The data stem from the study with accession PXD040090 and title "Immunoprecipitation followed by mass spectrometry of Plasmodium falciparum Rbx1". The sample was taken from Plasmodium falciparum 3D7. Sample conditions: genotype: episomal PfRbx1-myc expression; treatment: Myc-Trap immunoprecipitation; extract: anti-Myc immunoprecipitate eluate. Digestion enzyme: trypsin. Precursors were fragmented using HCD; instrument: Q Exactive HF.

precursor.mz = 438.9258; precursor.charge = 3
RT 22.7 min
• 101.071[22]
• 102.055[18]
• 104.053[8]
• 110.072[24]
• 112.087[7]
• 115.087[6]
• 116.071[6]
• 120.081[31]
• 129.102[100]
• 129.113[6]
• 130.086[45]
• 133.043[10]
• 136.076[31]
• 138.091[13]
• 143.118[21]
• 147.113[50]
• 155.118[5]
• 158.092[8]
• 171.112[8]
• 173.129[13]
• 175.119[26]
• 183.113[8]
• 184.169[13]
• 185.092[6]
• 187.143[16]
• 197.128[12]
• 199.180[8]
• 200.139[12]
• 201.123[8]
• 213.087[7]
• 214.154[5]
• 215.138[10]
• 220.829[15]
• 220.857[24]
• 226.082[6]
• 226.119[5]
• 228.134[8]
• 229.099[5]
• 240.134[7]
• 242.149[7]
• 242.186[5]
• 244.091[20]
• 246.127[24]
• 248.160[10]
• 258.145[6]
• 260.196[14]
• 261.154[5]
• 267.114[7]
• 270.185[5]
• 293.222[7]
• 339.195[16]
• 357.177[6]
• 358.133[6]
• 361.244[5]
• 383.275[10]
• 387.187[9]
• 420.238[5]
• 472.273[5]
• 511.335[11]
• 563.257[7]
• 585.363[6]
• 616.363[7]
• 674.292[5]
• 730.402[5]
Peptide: LKETLNENLIK, 0.99
Precursor mass error: +0.1 ppm | Intensity explained: 32% | Cleavages seen: 7 of 10 | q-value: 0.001 | Protein's organism: Plasmodium falciparum | Measured neutral mass: 1313.756 Da | Stretches of unproven order: L1-K2, E3-T4, E7-N8
Interpreted peaks:
• 101.071[22] = n/a
• 102.055[18] = immonium E
• 104.053[8] = n/a
• 110.072[24] = n/a
• 112.087[7] = n/a
• 115.087[6] = n/a
• 116.071[6] = n/a
• 120.081[31] = n/a
• 129.102[100] = y1-18
• 129.113[6] = n/a
• 130.086[45] = y1-17
• 133.043[10] = n/a
• 136.076[31] = n/a
• 138.091[13] = n/a
• 143.118[21] = n/a
• 147.113[50] = y1
• 155.118[5] = n/a
• 158.092[8] = n/a
• 171.112[8] = n/a
• 173.129[13] = n/a
• 175.119[26] = n/a
• 183.113[8] = n/a
• 184.169[13] = n/a
• 185.092[6] = n/a
• 187.143[16] = y3(2+)
• 197.128[12] = n/a
• 199.180[8] = n/a
• 200.139[12] = n/a
• 201.123[8] = n/a
• 213.087[7] = n/a
• 214.154[5] = n/a
• 215.138[10] = n/a
• 220.829[15] = n/a
• 220.857[24] = n/a
• 226.082[6] = n/a
• 226.119[5] = n/a
• 228.134[8] = n/a
• 229.099[5] = n/a
• 240.134[7] = n/a
• 242.149[7] = n/a
• 242.186[5] = b2
• 244.091[20] = n/a
• 246.127[24] = n/a
• 248.160[10] = n/a
• 258.145[6] = n/a
• 260.196[14] = y2
• 261.154[5] = n/a
• 267.114[7] = n/a
• 270.185[5] = n/a
• 293.222[7] = n/a
• 339.195[16] = n/a
• 357.177[6] = n/a
• 358.133[6] = n/a
• 361.244[5] = n/a
• 383.275[10] = n/a
• 387.187[9] = n/a
• 420.238[5] = n/a
• 472.273[5] = b4
• 511.335[11] = n/a
• 563.257[7] = n/a
• 585.363[6] = b5
• 616.363[7] = y5
• 674.292[5] = n/a
• 730.402[5] = y6